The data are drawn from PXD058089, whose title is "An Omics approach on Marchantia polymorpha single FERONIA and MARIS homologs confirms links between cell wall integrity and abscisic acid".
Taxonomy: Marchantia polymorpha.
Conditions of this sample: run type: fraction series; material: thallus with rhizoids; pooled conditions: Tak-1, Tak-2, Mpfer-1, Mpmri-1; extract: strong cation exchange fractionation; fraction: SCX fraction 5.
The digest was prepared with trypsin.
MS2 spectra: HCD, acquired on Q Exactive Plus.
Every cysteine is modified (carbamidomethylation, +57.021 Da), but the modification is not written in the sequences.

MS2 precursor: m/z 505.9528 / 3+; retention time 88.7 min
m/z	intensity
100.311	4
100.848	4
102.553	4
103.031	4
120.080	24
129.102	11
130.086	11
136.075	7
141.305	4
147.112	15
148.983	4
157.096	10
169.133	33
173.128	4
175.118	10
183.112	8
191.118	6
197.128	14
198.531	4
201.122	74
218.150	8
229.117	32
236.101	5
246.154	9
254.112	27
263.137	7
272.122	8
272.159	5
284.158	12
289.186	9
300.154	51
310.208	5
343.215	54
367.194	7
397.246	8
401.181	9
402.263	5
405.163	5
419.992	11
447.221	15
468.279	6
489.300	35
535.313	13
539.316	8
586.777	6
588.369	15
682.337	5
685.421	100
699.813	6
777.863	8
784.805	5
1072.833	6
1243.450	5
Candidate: DLAFPSSIPVSLAAK
Est. probability: 99%
PTMs: none
Calculated monoisotopic mass: 1514.8344 Da
Precursor error: +1.4 ppm
Protein match: non-specific serine/threonine protein kinase (AXG93_2587s1380, A0A176WSA1)
Taxon: Marchantia polymorpha
Residues whose order the peaks leave open: D1-L2, P5-I8, S11-L12
Peak labels: y1 = 147.112, y2 = 218.150, y3 = 289.186, y5 = 489.300, y6 = 588.369, y7 = 685.421, y7^2 = 343.215, y11^2 = 535.313, b2 = 229.117, b3 = 300.154, b4 = 447.221, y1-H2O = 129.102, y1-NH3 = 130.086, a2 = 201.122, a3 = 272.159, internal-PV-CO = 169.133, internal-PV = 197.128, internal-PSS-H2O = 254.112, internal-PSS = 272.122, internal-PVS = 284.158, internal-IPV = 310.208, internal-SIPV = 397.246, internal-PVSLA = 468.279, internal-PVSLAA = 539.316, imm. F = 120.080